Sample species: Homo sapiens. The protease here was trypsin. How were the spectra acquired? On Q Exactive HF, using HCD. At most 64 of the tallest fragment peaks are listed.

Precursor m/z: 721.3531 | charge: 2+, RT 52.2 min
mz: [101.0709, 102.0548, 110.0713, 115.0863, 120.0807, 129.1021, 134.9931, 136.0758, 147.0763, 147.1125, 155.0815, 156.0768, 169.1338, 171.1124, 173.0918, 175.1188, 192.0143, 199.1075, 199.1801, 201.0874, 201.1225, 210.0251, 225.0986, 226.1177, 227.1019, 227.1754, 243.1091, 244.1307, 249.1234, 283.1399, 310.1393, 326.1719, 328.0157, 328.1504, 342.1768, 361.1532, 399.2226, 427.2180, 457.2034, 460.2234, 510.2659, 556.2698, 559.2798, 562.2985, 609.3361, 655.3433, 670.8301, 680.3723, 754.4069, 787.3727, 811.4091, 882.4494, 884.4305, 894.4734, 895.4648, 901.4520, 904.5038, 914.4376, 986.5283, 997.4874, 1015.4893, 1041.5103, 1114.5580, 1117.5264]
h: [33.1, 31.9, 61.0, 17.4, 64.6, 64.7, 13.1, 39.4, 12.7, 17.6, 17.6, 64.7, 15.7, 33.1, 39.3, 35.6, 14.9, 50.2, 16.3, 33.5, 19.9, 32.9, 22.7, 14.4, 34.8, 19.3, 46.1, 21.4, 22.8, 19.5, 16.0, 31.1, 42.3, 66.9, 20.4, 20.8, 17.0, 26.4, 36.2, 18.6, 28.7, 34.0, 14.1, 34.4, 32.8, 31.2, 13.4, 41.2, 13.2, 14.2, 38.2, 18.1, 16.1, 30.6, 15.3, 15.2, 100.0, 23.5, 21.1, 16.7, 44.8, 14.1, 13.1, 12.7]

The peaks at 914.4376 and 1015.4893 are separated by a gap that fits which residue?
It works out to 101.0517, which fits threonine (T) (residue mass 101.0477).

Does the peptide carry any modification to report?
Yes, the peptide carries carbamidomethylation on C6.

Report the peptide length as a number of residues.
It has 13 residues.

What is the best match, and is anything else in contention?
TPEVTC[+57.0215]VVVDVSH 99%

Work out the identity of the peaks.
328.1504 [b3]; 156.0768 [y1]; 110.0713 [imm. H]; 199.1075 [b2]; 243.1091 [y2]; 1015.4893 [y9]; 457.2034 [y4]; 556.2698 [y5]; 171.1124 [a2]; 102.0548 [imm. E]; 655.3433 [y6]; 326.1719 [PEV internal]; 427.2180 [b4]; 914.4376 [y8]; 225.0986 [y2-H2O]; 361.1532 [VTC[+57.0215] internal]; 342.1768 [y3]; 460.2234 [VTC[+57.0215]V internal]; 399.2226 [a4]; 997.4874 [y9-H2O]; 310.1393 [b3-H2O]; 787.3727 [b7]; 670.8301 [y12++]; 754.4069 [y7]; 1114.5580 [y10]

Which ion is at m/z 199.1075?
It is b2 at m/z 199.1075: the first 2 residues (TP), charge 1+.

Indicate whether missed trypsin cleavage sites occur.
No missed sites.